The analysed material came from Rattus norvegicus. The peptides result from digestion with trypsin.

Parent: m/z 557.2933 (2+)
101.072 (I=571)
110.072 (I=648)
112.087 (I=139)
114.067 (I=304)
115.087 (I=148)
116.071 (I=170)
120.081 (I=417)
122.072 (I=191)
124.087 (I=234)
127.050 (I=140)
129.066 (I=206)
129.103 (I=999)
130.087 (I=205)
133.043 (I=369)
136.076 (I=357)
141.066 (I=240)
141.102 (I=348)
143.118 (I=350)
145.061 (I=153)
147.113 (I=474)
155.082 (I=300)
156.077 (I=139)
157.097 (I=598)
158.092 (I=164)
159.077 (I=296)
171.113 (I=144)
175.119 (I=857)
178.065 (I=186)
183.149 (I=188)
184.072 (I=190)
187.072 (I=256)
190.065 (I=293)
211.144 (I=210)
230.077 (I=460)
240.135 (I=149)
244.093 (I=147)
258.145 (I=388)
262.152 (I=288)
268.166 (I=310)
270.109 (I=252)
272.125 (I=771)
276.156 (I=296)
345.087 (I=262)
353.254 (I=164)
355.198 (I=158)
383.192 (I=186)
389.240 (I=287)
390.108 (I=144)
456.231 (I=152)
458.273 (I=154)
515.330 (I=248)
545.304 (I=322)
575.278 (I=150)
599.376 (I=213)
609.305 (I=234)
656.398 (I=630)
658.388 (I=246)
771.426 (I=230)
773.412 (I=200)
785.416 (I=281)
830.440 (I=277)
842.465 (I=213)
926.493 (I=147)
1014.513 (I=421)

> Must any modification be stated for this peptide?
No modification to report.

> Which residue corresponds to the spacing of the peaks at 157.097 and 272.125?
The step is 115.028; aspartate (D) has residue mass 115.027 and matches it.

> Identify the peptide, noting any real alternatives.
VGDADGPLIEK, 0.99

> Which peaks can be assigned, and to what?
[(147.113, "y1"), (276.156, "y2"), (389.240, "y3"), (599.376, "y5"), (656.398, "y6"), (771.426, "y7"), (842.465, "y8"), (1014.513, "y10"), (157.097, "b2"), (272.125, "b3"), (130.087, "y1-17"), (258.145, "y2-18"), (129.103, "a2"), (244.093, "int(GDA)"), (268.166, "int(GPL)"), (270.109, "int(DGP)"), (383.192, "int(DGPL)")]

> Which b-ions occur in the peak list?
b2 and b3.

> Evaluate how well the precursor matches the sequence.
Calculated m/z 557.2930 implies an error of +0.6 ppm.

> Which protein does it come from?
Cubilin (Cubn, O70244), residues 2637 to 2647.

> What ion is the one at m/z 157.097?
The signal at m/z 157.097 corresponds to b2, namely the first 2 residues (VG), charge 1+.